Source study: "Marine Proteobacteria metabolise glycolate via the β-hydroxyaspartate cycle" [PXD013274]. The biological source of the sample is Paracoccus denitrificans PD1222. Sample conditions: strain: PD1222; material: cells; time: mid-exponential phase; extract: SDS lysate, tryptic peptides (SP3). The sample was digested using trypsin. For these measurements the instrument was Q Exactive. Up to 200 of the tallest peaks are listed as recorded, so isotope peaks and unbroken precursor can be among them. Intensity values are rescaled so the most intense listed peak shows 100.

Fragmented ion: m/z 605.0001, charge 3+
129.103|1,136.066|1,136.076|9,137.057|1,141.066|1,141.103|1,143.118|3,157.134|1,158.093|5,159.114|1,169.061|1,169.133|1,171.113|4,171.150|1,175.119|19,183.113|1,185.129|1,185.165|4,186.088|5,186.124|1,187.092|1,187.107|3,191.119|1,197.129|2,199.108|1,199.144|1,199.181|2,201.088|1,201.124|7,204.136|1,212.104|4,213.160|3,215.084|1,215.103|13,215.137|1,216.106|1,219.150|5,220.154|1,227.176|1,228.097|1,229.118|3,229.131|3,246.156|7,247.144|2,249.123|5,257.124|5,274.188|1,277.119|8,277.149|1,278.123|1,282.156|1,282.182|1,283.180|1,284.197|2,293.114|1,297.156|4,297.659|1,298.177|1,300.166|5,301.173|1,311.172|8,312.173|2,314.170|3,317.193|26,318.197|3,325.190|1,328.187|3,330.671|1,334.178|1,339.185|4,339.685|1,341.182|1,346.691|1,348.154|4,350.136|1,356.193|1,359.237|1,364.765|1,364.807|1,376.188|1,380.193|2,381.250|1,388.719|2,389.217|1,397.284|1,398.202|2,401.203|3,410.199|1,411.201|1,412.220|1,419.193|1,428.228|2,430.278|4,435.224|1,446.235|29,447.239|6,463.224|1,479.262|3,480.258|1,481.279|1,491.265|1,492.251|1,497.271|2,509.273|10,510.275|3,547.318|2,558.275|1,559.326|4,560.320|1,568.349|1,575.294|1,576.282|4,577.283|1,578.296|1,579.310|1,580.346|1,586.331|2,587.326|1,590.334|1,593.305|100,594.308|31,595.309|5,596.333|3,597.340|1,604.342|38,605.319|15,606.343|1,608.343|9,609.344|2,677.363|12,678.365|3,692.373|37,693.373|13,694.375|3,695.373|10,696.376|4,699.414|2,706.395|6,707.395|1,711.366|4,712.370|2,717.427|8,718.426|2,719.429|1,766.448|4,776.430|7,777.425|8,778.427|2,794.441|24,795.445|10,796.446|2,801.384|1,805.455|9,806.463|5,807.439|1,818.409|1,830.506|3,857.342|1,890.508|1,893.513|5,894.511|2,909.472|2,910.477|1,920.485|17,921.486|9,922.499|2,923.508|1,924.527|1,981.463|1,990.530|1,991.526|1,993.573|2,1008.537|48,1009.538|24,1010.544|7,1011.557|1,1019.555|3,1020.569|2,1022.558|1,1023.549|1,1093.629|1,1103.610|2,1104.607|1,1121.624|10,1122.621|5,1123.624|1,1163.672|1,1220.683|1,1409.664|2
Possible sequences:
- VPTPNVSVVDLVFEAAR	very strong, 99%
Explained intensity: 77%
Backbone bonds with an ion: 14 of 16
Protein match: Glyceraldehyde-3-phosphate dehydrogenase (Pden_4465, A1BAI5)
Order not shown by the fragments: V1-P2, P4-N5
Peak labels: 593.31 y5; 1008.54 b10; 692.37 y6; 594.31 y5+i; 446.24 y4; 317.19 y3; 1009.54 b10+i; 794.44 b8; 175.12 y1; 920.49 y8; 215.10 int. VD; 693.37 y6+i; 677.36 b7-H2O; 1121.62 b11; 695.37 b7; 795.45 b8+i; 509.27 b5; 805.46 y7; 921.49 y8+i; 608.34 b6; 311.17 int. PNV; 277.12 int. FE; 776.43 b8-H2O; 1010.54 b10+2i; 246.16 y2; 201.12 int. DL-CO; 447.24 y4+i; 158.09 y1-NH3; 1122.62 b11+i; 300.17 y3-NH3; 806.46 y7+i; 249.12 int. FE-CO; 595.31 y5+2i; 893.51 b9; 219.15 int. VF-CO; 171.11 int. PT-CO; 212.10 int. PN; 348.15 int. FEA; 297.16 y5^2; 185.17 int. LV-CO; 766.45 a8; 696.38 b7+i; 576.28 y5-NH3; 678.37 b7-H2O+i; 318.20 y3+i; 328.19 int. VDL; 314.17 int. VVD; 229.13 y2-NH3; 187.11 int. VS; 1019.56 y9; 229.12 int. DL; 401.20 int. SVVD; 510.28 b5+i; 213.16 int. LV; 694.38 y6+2i; 428.23 y4-H2O; 247.14 int. VF; 796.45 b8+2i; 497.27 int. PNVSV; 197.13 b2; 1103.61 b11-H2O; 609.34 b6+i; 894.51 b9+i; 398.20 int. PNVS; 312.17 int. PNV+i; 1220.68 b12; 491.27 b5-H2O; 1123.62 b11+2i; 990.53 b10-H2O; 577.28 y5-NH3+i; 298.18 b3; 419.19 int. FEAA; 1104.61 b11-H2O+i; 216.11 int. VD+i; 590.33 b6-H2O; 991.53 b10-H2O+i; 278.12 int. FE+i; 220.15 int. VF-CO+i; 580.35 a6; 376.19 int. VFE; 575.29 y5-H2O; 171.15 int. VV-CO; 412.22 int. TPNV; 481.28 a5; 1093.63 a11; 201.09 int. EA; 297.66 y5^2+i; 346.69 y6^2; 301.17 y3-NH3+i; 199.11 int. PT; 159.11 int. VS-CO; 169.13 a2; 199.14 int. VV